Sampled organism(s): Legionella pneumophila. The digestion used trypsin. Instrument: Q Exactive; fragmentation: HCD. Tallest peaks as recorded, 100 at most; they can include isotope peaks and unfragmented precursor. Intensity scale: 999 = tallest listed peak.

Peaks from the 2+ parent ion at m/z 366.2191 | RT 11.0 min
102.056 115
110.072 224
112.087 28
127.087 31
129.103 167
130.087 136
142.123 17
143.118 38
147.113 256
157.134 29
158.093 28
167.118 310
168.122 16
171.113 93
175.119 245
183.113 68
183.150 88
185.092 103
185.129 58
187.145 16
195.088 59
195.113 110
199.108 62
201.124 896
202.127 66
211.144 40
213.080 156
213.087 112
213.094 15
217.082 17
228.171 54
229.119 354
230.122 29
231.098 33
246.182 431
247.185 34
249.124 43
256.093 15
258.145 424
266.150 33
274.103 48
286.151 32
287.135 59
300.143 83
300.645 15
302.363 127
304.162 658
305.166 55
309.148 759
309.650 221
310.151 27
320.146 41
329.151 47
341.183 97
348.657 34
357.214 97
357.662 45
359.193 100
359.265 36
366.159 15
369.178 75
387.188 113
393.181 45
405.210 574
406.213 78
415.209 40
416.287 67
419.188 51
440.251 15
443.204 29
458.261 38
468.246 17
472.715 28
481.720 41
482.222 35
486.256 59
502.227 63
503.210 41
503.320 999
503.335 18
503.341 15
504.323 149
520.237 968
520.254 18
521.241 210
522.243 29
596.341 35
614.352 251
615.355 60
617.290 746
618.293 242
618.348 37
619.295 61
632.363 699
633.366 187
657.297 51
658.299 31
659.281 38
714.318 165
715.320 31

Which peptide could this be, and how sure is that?
1) VESGIVK: confident

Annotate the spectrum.
| m/z | ion |
|---|---|
| 503.320 | y5 |
| 201.124 | a2 |
| 632.363 | y6 |
| 246.182 | y2 |
| 258.145 | internal-SGI |
| 229.119 | b2 |
| 147.113 | y1 |
| 614.352 | y6-H2O |
| 633.366 | y6 isotope |
| 129.103 | y1-H2O |
| 504.323 | y5 isotope |
| 130.087 | y1-NH3 |
| 102.056 | imm(E) |
| 387.188 | internal-ESGI |
| 357.214 | precursor-H2O(2+) |
| 416.287 | y4 |
| 202.127 | a2 isotope |
| 615.355 | y6-H2O isotope |
| 486.256 | b5 |
| 228.171 | y2-H2O |
| 274.103 | internal-ESG |
| 458.261 | a5 |
| 359.265 | y3 |
| 247.185 | y2 isotope |
| 230.122 | b2 isotope |
| 468.246 | b5-H2O |
| 256.093 | internal-ESG-H2O |